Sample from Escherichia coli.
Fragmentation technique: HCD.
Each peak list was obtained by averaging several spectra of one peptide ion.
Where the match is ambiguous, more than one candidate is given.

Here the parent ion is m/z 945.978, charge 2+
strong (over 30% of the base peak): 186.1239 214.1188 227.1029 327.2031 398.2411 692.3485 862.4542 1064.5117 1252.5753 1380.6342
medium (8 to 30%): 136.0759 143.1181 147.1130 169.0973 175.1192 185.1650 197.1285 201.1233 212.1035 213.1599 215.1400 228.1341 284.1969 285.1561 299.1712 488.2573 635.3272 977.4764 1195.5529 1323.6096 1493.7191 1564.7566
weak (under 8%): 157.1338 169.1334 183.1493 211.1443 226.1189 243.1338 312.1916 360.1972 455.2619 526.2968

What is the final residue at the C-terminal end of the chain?
Arginine, R.

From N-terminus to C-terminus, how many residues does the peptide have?
20 amino acid residues.

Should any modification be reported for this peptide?
Modifications to report: none.

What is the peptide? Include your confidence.
NVIAIGAGMSDGIGFGANAR
Probability: 99%
Also possible: none in contention

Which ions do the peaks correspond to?
175.12 = y1+ | 185.17 = internal-VI-CO | 186.12 = a2+ | 213.16 = internal-VI | 214.12 = b2+ | 228.13 = internal-GIG | 284.20 = internal-VIA | 299.17 = internal-IGAG | 327.20 = b3+ | 360.20 = y3+ | 398.24 = b4+ | 488.26 = y5+ | 635.33 = y6+ | 692.35 = y7+ | 862.45 = y9+ | 977.48 = y10+ | 1064.51 = y11+ | 1195.55 = y12+ | 1252.58 = y13+ | 1323.61 = y14+ | 1380.63 = y15+ | 1493.72 = y16+ | 1564.76 = y17+

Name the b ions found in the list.
b2, b3 and b4.

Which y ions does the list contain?
y1, y3, y5, y6, y7, y9, y10, y11, y12, y13, y14, y15, y16 and y17.